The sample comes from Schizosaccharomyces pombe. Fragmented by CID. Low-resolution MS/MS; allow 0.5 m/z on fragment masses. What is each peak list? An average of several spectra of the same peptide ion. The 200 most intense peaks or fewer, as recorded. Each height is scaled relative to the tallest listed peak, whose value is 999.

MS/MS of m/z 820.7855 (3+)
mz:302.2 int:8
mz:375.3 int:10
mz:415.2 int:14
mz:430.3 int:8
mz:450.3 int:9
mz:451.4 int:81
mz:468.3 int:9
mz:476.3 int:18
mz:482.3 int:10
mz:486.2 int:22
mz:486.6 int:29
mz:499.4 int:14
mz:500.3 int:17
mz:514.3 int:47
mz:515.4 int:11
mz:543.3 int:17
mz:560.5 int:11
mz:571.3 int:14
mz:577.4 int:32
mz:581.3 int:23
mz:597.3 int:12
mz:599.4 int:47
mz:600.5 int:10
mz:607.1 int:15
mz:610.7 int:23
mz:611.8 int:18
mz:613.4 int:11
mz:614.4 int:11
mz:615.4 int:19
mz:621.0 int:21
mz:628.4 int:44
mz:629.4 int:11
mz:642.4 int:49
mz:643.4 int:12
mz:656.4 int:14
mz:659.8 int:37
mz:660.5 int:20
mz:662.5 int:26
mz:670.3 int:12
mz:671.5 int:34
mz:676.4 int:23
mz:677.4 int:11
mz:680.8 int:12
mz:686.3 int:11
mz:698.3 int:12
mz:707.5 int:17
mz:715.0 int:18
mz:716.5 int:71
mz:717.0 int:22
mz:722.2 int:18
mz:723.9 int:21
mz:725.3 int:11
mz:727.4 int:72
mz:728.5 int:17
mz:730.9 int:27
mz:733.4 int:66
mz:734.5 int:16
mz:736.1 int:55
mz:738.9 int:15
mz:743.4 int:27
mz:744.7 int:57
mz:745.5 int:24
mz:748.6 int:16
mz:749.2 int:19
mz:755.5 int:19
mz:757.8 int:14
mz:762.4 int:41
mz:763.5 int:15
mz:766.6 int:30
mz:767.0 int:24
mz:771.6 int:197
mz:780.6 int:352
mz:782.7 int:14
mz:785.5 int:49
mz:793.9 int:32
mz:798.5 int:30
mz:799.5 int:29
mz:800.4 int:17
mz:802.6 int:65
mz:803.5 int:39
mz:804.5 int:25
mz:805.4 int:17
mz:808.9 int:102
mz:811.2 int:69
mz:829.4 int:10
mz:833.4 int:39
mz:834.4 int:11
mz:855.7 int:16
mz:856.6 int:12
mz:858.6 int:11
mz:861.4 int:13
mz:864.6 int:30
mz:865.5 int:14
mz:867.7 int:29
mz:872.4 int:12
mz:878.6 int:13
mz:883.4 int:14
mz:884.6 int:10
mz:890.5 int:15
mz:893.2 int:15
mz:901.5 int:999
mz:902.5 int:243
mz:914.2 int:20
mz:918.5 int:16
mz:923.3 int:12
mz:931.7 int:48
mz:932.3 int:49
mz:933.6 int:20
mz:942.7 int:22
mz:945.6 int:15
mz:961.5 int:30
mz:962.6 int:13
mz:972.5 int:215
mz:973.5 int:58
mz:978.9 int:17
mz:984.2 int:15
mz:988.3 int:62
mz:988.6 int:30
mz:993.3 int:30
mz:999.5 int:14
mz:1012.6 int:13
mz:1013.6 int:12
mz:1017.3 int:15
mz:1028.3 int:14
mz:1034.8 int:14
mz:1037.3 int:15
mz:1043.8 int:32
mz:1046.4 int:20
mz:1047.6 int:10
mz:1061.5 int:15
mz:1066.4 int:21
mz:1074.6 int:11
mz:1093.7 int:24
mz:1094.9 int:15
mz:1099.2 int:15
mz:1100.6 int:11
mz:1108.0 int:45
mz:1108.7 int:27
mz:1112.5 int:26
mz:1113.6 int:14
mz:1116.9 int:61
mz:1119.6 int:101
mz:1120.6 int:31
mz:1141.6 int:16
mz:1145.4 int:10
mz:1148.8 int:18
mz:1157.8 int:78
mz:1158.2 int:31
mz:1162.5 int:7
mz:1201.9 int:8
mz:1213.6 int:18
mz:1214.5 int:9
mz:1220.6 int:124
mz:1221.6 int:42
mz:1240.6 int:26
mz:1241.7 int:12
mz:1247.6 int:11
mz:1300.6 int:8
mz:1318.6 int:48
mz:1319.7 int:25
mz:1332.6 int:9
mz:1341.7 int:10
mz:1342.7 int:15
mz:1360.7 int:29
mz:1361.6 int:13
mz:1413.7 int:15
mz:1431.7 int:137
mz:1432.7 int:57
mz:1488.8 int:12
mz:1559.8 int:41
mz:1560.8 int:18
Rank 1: VETGVIKPGM(+15.99)IVTFAPAGVTTEVK
P(correct): 0.99
Molecular formula: C111H186N26O34S
Explained intensity: 48%
Backbone bonds with an ion: 12 of 23
Order not fixed by the main ion series: V1-V5, P8-M10, P16-A17, T20-K24
Explained peaks:
577.4 → y5
676.4 → y6
733.4 → y7
901.5 → y9
451.4 → y9(2+)
972.5 → y10
1119.6 → y11
1220.6 → y12
610.7 → y12(2+)
660.5 → y13(2+)
717.0 → y14(2+)
931.7 → y18(2+)
486.2 → b5
599.4 → b6
727.4 → b7
1240.6 → b12
671.5 → b13(2+)
1559.8 → b15
780.6 → b15(2+)
581.3 → b6-18
771.6 → b15-18(2+)
600.5 → b6+i
677.4 → y6+i
728.5 → b7+i
734.5 → y7+i
902.5 → y9+i
973.5 → y10+i
1120.6 → y11+i
1221.6 → y12+i
1241.7 → b12+i
1560.8 → b15+i